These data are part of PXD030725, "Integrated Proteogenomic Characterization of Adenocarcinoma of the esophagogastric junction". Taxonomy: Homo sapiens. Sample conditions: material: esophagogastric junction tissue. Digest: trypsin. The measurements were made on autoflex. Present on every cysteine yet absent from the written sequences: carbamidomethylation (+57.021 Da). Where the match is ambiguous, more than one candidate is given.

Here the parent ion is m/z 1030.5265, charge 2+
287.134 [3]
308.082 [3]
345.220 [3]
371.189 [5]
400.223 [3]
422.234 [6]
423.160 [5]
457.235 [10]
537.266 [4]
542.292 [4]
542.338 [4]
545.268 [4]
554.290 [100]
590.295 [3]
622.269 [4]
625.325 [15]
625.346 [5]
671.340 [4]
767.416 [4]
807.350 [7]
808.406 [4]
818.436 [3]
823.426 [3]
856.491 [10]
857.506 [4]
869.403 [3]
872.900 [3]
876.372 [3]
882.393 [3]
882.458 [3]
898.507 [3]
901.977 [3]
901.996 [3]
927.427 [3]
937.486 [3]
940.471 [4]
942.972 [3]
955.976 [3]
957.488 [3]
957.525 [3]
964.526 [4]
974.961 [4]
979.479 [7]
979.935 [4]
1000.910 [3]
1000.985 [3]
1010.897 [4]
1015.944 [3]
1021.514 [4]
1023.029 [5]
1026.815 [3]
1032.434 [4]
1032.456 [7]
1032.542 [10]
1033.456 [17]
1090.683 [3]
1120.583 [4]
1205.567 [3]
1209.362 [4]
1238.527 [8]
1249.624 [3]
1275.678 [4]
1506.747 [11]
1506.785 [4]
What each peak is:
- y4, 457.24
- y5 +P, 554.29
- y6 +A, 625.33
- y8 +EW, 940.47
- b5, 542.34
- b8 +NTV, 856.49
- b9 +T, 957.53
- b10 +Y, 1120.58
- b11 +E, 1249.62
- b13 +WA, 1506.75
- y5-NH3, 537.27
- b17-NH3 2+, 955.98
- precursor-H2O 2+, 1021.51
- PPVQ internal, 422.23
First choice: KNVSINTVTYEWAPPVQN
ID confidence: 90%
Molecular formula: C93H142N24O29 | Calculated monoisotopic mass: 2059.0375 Da | Mass error: +0.5 ppm | Share of listed intensity explained: 46% | Backbone bonds with an ion: 8 of 17 | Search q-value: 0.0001 | Protein match: Testin (TES, Q9UGI8) | Species: Homo sapiens | Neutral mass: 2059.038 Da | Termini: one end was not made by the enzyme | Order taken from the database: K1-I5, N6-V8, P15-N18